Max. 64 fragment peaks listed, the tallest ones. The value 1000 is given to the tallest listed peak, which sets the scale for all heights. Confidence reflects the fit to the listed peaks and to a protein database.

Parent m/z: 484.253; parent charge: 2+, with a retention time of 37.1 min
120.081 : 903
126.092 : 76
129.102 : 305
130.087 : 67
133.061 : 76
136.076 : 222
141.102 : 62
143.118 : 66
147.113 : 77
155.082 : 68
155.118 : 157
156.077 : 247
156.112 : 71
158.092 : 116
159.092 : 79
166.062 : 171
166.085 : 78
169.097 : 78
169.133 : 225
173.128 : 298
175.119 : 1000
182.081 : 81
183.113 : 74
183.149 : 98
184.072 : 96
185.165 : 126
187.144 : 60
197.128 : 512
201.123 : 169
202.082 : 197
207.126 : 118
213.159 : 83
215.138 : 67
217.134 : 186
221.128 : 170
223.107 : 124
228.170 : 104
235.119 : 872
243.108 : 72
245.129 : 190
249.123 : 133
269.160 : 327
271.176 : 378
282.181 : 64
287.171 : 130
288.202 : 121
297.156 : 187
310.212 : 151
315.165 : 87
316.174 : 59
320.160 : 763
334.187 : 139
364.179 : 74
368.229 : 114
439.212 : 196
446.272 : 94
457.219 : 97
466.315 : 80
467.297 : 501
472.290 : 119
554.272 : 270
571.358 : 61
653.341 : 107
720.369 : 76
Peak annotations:
120.08 imm. F
184.07 b3-H2O
202.08 b3
223.11 y2
287.17 a4
297.16 b4-H2O
310.21 int(LVP)
315.17 b4
320.16 y3
334.19 int(VPH)
439.21 y4-H2O
457.22 y4
554.27 y5
653.34 y6
Best candidate: GGSLVPHPFG 0.99
Molecular formula: C45H66N12O12
Intensity explained: 28%
Protein match: Low-density lipoprotein receptor-related protein 2 (Lrp2, A2ARV4)
Position in protein: 596-605
Cleavage: one end was not made by the enzyme

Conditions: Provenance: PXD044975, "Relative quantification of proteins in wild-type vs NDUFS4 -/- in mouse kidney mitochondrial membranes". The sample comes from Mus musculus. Sample details: material: kidney mitochondrial membranes; genotype: Ndufs4 knockout (-/-); health: Leigh syndrome model; time: age 4-5 weeks. Proteins were subjected to digestion with trypsin. Instrument and fragmentation method: Q Exactive HF, HCD.